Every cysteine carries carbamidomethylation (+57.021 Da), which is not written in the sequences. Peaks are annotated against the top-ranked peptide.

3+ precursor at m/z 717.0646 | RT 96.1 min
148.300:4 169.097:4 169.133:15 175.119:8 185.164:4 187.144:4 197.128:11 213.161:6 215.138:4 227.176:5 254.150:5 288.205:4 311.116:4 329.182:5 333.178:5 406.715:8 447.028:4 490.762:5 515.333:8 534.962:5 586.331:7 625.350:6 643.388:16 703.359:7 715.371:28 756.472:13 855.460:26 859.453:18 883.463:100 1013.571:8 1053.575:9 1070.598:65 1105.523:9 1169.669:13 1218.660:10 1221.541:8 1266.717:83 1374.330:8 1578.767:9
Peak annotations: {"int PA": 169.097, "int PV-CO": 169.133, "y(1)": 175.119, "int PV": 197.128, "int IL": 227.176, "int PVG": 254.150, "y(2)": 288.205, "b(8)^2": 406.715, "b(10)^2": 490.762, "y(4)": 515.333, "b(6)": 586.331, "y(11)-NH3^2": 625.350, "y(5)": 643.388, "b(7)": 715.371, "y(6)": 756.472, "b(9)": 883.463, "y(8)": 1013.571, "y(9)-NH3": 1053.575, "y(9)": 1070.598, "y(10)": 1169.669, "y(11)": 1266.717}
Call: SASRLAEPAPVGEQLQNILR
Assignment confidence: 0.99
Monoisotopic mass: 2148.1651 Da; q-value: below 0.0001; Measured neutral mass: 2148.172 Da

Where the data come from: Sample organism: Salmonella enterica subsp. enterica serovar Typhimurium str. 14028S. Recorded for this sample: strain: 14028s (NCTC 12023); genotype: wild type; material: whole cell lysate; treatment: growth temperature 20 °C; medium: LB medium. The sample was digested using trypsin. Instrument for these spectra: Q Exactive.